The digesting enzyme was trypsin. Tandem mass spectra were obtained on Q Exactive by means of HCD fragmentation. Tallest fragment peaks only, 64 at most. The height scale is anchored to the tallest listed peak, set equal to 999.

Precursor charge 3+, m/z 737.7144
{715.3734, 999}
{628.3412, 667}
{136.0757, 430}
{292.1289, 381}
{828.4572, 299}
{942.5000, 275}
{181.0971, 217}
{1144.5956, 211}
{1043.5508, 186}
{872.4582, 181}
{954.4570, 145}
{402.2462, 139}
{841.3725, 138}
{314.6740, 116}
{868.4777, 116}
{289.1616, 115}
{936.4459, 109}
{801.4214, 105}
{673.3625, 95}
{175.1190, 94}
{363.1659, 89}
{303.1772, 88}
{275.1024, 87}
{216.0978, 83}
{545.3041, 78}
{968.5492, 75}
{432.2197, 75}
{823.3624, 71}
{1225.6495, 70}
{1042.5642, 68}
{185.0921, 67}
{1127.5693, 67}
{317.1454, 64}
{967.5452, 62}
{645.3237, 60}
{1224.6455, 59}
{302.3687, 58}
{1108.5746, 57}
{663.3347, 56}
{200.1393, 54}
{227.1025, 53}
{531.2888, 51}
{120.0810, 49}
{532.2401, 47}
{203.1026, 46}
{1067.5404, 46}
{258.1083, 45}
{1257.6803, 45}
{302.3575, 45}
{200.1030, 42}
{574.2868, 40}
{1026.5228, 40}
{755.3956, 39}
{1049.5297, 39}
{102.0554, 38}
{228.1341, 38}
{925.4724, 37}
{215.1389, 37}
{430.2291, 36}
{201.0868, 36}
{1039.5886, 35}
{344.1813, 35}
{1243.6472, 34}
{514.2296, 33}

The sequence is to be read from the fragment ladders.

Precursor record: m/z 737.7144 | charge 3+ | neutral mass 2210.121 Da.

y series, reading in from the C-terminus, initial value water plus a proton (19.018):
y1 175.1190: +156.1012 = R
y(n) 289.1616: +114.0426 = tentatively N, or G + G
y(n) 402.2462: +113.0846 = L/I
y(n) 531.2888: +129.0426 = E
y(n) 628.3412: +97.0524 = P
y(n) 715.3734: +87.0322 = S
y(n) 828.4572: +113.0838 = L/I
y(n) 942.5000: +114.0428 = N
y(n) 1043.5508: +101.0508 = T
y(n) 1144.5956: +101.0448 = T
y(n) 1257.6803: +113.0847 = L/I
Between the last y ion and the whole peptide (MH+): 953.45 = a gap of unknown composition

b series, reading in from the N-terminus, initial value a proton (1.007):
b2 292.1289: +291.1216 = a gap (could be Q + Y, in either order)
b3 363.1659: +71.0370 = A
b(n) 841.3725: +478.2066 = a gap of unknown composition
b(n) 954.4570: +113.0845 = L/I
b(n) 1067.5404: +113.0834 = L/I

Putting the steps together: <gap 291.1216>A<gap 478.2066>LLTTNLSPEL<gap 114.0426>R. This is not a full sequence. Any L could be I.

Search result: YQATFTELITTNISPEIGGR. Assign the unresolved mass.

Gap 291.1216 -> YQ (291.122)
Gap 478.2066 -> TFTE (478.206)
Gap 114.0426 -> GG (114.043)
Total: 2210.122 Da calculated, 2210.121 Da from the precursor.

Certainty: very strong
Marked peaks:
102.0554  E immonium
120.0810  F immonium
136.0757  Y immonium
175.1190  y1
185.0921  internal SP
200.1030  internal QA
200.1393  internal NI-CO
203.1026  internal TT
215.1389  internal IT
216.0978  internal TN
227.1025  internal PE
228.1341  internal NI
275.1024  b2-NH3
289.1616  y3
292.1289  b2
314.6740  y6++
317.1454  internal TTN
344.1813  internal TEL
363.1659  b3
402.2462  y4
430.2291  internal ITTN
531.2888  y5
628.3412  y6
715.3734  y7
823.3624  b7-H2O
828.4572  y8
841.3725  b7
925.4724  y9-NH3
936.4459  b8-H2O
942.5000  y9
954.4570  b8
1026.5228  y10-NH3
1043.5508  y10
1049.5297  b9-H2O
1067.5404  b9
1127.5693  y11-NH3
1144.5956  y11
1257.6803  y12